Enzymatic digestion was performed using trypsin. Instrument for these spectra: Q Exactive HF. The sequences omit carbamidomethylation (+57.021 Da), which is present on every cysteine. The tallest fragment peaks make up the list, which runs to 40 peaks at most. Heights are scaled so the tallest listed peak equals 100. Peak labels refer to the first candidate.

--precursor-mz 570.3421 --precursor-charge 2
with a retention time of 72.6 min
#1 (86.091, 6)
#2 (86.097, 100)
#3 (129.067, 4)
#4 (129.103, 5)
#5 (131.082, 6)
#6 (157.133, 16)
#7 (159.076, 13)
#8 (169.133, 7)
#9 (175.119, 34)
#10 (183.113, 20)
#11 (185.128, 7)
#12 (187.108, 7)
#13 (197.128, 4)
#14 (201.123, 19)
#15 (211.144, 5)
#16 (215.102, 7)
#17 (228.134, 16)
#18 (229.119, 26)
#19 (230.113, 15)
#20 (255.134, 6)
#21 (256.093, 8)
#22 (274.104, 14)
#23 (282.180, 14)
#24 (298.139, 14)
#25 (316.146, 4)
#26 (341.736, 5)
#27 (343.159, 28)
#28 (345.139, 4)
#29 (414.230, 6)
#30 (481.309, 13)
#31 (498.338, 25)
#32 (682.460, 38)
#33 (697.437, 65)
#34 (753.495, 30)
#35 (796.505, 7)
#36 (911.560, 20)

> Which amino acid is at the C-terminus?
Residue: arginine (R).

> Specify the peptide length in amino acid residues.
11 residues in total.

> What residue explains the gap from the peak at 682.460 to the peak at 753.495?
The separation is 71.035, consistent with alanine (A) at residue mass 71.037.

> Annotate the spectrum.
y1 +R = 175.119; y4 +PLI = 498.338; y6 +IA = 682.460; y6²⁺ = 341.736; y7 +A = 753.495; y9 +SA = 911.560; b2 +LD = 229.119; b3 +S = 316.146; y4-NH3 = 481.309; b3-H2O = 298.139; a2 = 201.123; int. SA-CO = 131.082; int. AI-CO = 157.133; int. SA = 159.076; int. AI = 185.128; int. PL = 211.144; int. SAA = 230.113; int. DSA-H2O = 256.093; int. DSA = 274.104; int. IAP = 282.180; int. DSAA = 345.139; immonium L/I = 86.097

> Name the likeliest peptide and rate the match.
LDSAAIAPLIR
Est. probability: 0.99
Alternative assignments: none in contention

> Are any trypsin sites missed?
Missed cleavages: none.

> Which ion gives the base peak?
The identity of the m/z 86.097 peak is immonium L/I: the immonium ion of leucine or isoleucine.

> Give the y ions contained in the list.
y1, y4, y6, y7 and y9.